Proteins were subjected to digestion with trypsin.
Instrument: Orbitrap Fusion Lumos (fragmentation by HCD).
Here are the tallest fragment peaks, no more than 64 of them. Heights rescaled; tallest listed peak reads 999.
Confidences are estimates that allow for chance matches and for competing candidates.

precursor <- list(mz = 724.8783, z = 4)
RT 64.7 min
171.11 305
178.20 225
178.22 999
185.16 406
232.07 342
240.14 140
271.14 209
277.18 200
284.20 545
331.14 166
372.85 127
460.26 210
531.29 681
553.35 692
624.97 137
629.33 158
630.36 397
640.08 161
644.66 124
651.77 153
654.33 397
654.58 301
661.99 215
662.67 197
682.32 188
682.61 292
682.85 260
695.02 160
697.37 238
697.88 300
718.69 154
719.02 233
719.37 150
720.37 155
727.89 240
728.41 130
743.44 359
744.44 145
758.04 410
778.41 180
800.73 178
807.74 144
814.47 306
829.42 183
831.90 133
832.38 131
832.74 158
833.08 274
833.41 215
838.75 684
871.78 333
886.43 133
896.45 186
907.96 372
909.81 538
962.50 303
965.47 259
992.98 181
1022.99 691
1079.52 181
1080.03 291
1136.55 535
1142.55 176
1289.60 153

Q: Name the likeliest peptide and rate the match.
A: AVIVK[GG]NIDDGTSDRPYSHALVAGIDR (0.99)

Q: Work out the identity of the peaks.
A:
y19 2+	1022.99
y22 3+	838.75
y5	531.29
b3	284.20
y21 2+	1136.55
y21 3+	758.04
y6	630.36
y17 2+	907.96
y7	743.44
y23 3+	871.78
y8	814.47
b2	171.11
y18 2+	965.47
y13 2+	727.89
y4	460.26
y19 3+	682.32
y20 2+	1079.52
b18 3+	695.02
p-H2O 4+	720.37
b19 3+	718.69
y13-NH3 2+	719.37

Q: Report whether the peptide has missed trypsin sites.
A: The peptide contains none.

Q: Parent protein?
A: Large ribosomal subunit protein eL27 (RPL27, P61353), residues 23 to 48.

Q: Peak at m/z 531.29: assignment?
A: That's y5 at m/z 531.29, in other words the last 5 residues (AGIDR), charge 1+.

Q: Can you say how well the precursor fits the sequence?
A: The expected m/z is 724.8782, making the error +0.1 ppm.